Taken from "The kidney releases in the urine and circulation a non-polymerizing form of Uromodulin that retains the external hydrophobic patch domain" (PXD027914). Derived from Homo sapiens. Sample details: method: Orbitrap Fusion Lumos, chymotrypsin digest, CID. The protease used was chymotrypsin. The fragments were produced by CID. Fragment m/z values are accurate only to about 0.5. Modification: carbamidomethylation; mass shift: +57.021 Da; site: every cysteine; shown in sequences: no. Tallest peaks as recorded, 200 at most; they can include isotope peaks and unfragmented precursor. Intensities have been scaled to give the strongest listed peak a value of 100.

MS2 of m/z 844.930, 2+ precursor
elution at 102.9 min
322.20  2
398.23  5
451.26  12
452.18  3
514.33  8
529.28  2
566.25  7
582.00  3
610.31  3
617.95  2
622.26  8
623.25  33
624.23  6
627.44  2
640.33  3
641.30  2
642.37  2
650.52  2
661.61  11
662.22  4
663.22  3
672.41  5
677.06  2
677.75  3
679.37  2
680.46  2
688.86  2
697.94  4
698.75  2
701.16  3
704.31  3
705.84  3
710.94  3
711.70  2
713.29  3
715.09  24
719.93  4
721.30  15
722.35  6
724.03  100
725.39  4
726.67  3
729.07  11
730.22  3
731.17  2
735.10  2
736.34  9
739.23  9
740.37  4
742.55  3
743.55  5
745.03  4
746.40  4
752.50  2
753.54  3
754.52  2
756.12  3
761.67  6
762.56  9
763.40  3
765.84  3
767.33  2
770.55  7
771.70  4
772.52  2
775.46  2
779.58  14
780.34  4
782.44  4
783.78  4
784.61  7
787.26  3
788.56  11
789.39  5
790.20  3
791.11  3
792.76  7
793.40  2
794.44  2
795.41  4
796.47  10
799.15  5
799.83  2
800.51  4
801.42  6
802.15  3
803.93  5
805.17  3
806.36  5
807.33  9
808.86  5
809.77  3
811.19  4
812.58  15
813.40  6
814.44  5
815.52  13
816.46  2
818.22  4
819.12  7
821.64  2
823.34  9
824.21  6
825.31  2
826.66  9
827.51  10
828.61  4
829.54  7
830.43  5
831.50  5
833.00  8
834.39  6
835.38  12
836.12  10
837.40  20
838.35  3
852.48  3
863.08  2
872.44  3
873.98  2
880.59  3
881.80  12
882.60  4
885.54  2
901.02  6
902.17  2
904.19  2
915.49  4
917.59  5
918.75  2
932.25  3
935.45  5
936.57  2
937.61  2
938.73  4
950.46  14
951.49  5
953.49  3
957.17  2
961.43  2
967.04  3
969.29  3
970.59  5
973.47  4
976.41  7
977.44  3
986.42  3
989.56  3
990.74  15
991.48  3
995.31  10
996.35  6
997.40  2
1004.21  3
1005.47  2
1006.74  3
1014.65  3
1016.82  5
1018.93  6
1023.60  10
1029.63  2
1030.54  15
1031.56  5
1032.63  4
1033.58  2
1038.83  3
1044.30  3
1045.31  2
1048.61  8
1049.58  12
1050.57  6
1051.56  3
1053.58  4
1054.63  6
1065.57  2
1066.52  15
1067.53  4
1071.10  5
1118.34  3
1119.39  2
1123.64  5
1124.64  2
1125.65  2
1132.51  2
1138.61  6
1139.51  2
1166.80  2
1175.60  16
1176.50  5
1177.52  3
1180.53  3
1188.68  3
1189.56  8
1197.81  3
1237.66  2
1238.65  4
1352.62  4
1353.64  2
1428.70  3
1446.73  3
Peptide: ELPDGQVITIGN[+0.9840]ERF
How sure: 99%
Modified residues: deamidation on N12
Molecular formula: C74H117N19O26
Calculated mass: 1687.8417 Da
Explained intensity: 34%
Backbone bonds with an ion: 9 of 14
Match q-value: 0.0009
Order taken from the database: E1-L2, P3-Q6, E13-R14
Annotated peaks: 451.26 (y3), 452.18 (y3 13C), 566.25 (y4), 622.26 (b6-H2O), 623.25 (y5), 624.23 (y5 13C), 640.33 (b6), 715.09 (y13-H2O++), 721.30 (b7-H2O), 724.03 (y13++), 736.34 (y6), 739.23 (b7), 740.37 (b7 13C), 762.56 (b14++), 834.39 (b8-H2O), 835.38 (b8-NH3), 836.12 (p-H2O++), 837.40 (y7), 838.35 (y7 13C), 852.48 (b8), 935.45 (b9-H2O), 936.57 (b9-H2O 13C), 950.46 (y8), 951.49 (y8 13C), 953.49 (b9), 1049.58 (y9), 1050.57 (y9 13C), 1066.52 (b10), 1067.53 (b10 13C), 1123.64 (b11), 1124.64 (b11 13C), 1238.65 (b12), 1428.70 (y13-H2O), 1446.73 (y13)